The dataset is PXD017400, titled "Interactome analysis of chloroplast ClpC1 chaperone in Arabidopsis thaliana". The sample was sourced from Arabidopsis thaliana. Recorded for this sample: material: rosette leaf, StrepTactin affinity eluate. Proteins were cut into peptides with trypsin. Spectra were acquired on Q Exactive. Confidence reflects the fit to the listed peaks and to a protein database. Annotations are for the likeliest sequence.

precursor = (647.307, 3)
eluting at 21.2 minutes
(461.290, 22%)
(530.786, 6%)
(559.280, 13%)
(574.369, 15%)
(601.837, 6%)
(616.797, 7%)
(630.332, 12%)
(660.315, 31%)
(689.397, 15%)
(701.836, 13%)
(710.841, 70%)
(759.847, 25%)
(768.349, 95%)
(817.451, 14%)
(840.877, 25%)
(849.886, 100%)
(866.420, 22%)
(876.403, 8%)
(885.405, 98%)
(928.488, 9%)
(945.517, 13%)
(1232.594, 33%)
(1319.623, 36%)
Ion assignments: 461.290 y4 | 559.280 y9^2 | 574.369 y5 | 616.797 y10^2 | 660.315 y11^2 | 689.397 y6 | 701.836 y12-H2O^2 | 710.841 y12^2 | 759.847 y13-NH3^2 | 768.349 y13^2 | 817.451 y7 | 840.877 y14-H2O^2 | 849.886 y14^2 | 876.403 y15-H2O^2 | 885.405 y15^2 | 928.488 y8-NH3 | 945.517 y8 | 1232.594 y10 | 1319.623 y11
Ranking: {"GLAYDTSDD(+57.02)QQDITRGK": 0.75, "GLAYDTSD(+57.02)DQQDITRGK": 0.15}